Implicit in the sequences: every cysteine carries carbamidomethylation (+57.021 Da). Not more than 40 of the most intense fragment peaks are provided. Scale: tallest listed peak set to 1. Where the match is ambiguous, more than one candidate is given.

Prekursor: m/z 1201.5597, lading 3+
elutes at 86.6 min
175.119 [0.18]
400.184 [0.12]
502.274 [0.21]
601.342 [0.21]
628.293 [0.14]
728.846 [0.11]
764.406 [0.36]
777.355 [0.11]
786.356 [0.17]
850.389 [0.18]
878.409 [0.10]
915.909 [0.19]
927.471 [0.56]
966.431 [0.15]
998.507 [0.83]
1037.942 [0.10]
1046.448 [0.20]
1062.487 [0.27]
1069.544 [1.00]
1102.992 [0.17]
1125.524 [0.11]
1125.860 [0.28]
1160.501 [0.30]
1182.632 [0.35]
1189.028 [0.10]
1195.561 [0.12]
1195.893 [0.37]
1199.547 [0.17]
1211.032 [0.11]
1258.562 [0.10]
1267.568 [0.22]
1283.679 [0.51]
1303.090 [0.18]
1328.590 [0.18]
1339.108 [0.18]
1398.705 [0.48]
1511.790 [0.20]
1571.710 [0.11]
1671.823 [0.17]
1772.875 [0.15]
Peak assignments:
175.12: y1
400.18: b4
502.27: y4
601.34: y5
628.29: b6
728.85: b12^2
764.41: y6
777.36: b13-H2O^2
786.36: b13^2
850.39: b14^2
915.91: b15^2
927.47: y7
966.43: b16^2
998.51: y8
1037.94: b17-NH3^2
1046.45: b17^2
1062.49: b9
1069.54: y9
1102.99: b18^2
1125.52: y28^3
1125.86: y28^3+i
1160.50: b19^2
1182.63: y10
1195.56: parent-H2O^3
1195.89: parent-NH3^3
1199.55: b10
1211.03: b20^2
1258.56: b21-H2O^2
1267.57: b21^2
1283.68: y11
1303.09: b22^2
1328.59: b11
1398.71: y12
1511.79: y13
1571.71: b13
1671.82: y14
1772.88: y15
Top hit: IDGNLDYRDHEKDQMTCLDTLAAYYVQQAR
Certainty: very high
Modifications: only the fixed ones
Molecular formula: C153H236N44O53S2
Error: +0.2 ppm
Share of listed intensity explained: 96%
Backbone bonds with an ion: 22 of 29
Protein match: RNA polymerase-associated protein CTR9 homolog (CTR9, Q6PD62)
Protein positions: 69-98
Order not shown by the fragments: I1-D2, G3-N4, L5-D6, Y7-D9, Q27-A29

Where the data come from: Organism: Homo sapiens. Conditions of this sample: material: bladder tissue; method: LC-MS/MS, Q Exactive HF. Protease used: trypsin. MS/MS fragmentation: HCD.